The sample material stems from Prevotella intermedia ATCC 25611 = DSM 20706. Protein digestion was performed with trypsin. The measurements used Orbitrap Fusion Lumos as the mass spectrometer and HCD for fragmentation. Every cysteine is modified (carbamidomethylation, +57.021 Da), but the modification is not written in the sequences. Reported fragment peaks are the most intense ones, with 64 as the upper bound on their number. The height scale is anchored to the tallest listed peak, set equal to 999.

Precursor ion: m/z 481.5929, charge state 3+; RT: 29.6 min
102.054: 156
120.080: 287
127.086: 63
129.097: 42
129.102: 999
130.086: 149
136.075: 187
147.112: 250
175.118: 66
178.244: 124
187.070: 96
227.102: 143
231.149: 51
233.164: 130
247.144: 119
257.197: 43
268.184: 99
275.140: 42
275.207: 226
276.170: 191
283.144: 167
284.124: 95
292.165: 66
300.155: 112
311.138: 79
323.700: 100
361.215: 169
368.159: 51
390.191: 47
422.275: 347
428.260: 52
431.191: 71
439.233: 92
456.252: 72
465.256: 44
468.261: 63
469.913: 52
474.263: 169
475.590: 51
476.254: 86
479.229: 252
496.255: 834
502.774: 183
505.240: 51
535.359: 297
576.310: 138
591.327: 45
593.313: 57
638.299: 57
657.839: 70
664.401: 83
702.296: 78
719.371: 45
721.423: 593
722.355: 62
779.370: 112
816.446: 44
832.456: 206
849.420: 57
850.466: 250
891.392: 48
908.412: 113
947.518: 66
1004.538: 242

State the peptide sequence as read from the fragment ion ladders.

The precursor appears at m/z 481.5929 with charge 3+; its neutral mass is 1441.757 Da.

y series, C-terminal residue first, counted from water plus a proton (19.018):
y1 147.112: +128.094 = K
y2 275.207: +128.095 = K
y3 422.275: +147.068 = F
y4 535.359: +113.084 = L/I
y5 664.401: +129.042 = E
y6 721.423: +57.022 = G
y7 850.466: +129.043 = E
y8 947.518: +97.052 = P
y9 1004.538: +57.020 = G
From the last y ion up to MH+: 438.23 = residues left unassigned

b series, read from the N-terminus, starting from a proton (1.007):
b2 292.165: +291.158 = a gap that fits K + Y (order open)
b3 439.233: +147.068 = F
b4 496.255: +57.022 = G
b5 593.313: +97.058 = P
b6 722.355: +129.042 = E
b7 779.370: +57.015 = G
b8 908.412: +129.042 = E

These steps get as far as [291.158]FGPEGELFKK, leaving the gaps open. Read L as L or I.

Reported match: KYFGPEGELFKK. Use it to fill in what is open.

291.158: KY, 291.158 by calculation
Calculated mass 1441.761 Da; observed 1441.757 Da.

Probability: 99%
Assigned peaks:
| m/z | ion |
|---|---|
| 129.102 | y1-H2O |
| 496.255 | b4 |
| 721.423 | y6 |
| 422.275 | y3 |
| 535.359 | y4 |
| 120.080 | imm(F) |
| 479.229 | b4-NH3 |
| 147.112 | y1 |
| 850.466 | y7 |
| 1004.538 | y9 |
| 275.207 | y2 |
| 832.456 | y7-H2O |
| 276.170 | internal FK |
| 136.075 | imm(Y) |
| 502.774 | y9^2+ |
| 474.263 | y8^2+ |
| 361.215 | y6^2+ |
| 283.144 | internal YF-CO |
| 102.054 | imm(E) |
| 130.086 | y1-NH3 |
| 227.102 | internal PE |
| 576.310 | y10^2+ |
| 908.412 | b8 |
| 300.155 | internal GEL |
| 779.370 | b7 |
| 323.700 | y5-H2O^2+ |
| 268.184 | y4^2+ |
| 187.070 | internal EG |
| 284.124 | internal GPE |
| 439.233 | b3 |
| 664.401 | y5 |
| 311.138 | internal YF |
| 431.191 | internal FGPE |
| 657.839 | y11^2+ |
| 947.518 | y8 |
| 292.165 | b2 |
| 468.261 | a4 |
| 722.355 | b6 |
| 593.313 | b5 |
| 475.590 | prec-H2O^3+ |
| 368.159 | internal YFG |
| 891.392 | b8-NH3 |
| 390.191 | b7^2+ |
| 465.256 | y8-H2O^2+ |
| 257.197 | y2-H2O |
| 275.140 | b2-NH3 |